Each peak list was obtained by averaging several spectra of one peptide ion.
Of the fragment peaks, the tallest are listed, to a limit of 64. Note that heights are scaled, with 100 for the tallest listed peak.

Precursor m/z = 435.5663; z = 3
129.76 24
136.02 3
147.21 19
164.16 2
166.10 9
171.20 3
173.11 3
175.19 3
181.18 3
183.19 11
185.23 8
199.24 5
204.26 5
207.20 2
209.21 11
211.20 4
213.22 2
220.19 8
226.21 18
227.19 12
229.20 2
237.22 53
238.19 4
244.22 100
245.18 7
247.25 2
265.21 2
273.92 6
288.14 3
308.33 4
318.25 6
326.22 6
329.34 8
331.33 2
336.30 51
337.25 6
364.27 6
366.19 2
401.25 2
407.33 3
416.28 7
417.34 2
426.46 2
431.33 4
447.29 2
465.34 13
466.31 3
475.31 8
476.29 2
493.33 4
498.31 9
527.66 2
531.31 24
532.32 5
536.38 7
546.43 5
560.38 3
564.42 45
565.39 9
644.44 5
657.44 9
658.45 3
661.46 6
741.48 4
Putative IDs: {"VHVVEPLDGDPK": "secure, 99%"}
Chemical formula: C58H93N15O19; Calculated mass: 1303.6772 Da; Residues the ladder does not order: V1-H2, V4-E5, G9-D10
Explained peaks: y(1) at 147.21 | y(2) at 244.22 | y(4) at 416.28 | y(5) at 531.31 | y(6) at 644.44 | y(7) at 741.48 | b(2) at 237.22 | b(3) at 336.30 | b(5) at 564.42 | b(6) at 661.46 | b(6)^2+ at 331.33 | y(2)-H2O at 226.21 | b(2)-NH3 at 220.19 | b(3)-H2O at 318.25 | b(5)-H2O at 546.43 | a(3) at 308.33 | y(5) M+1 at 532.32 | b(5) M+1 at 565.39

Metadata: Organism: Zea mays. Fragmentation = HCD. Fragment masses are of low resolution, good to about 0.5 m/z.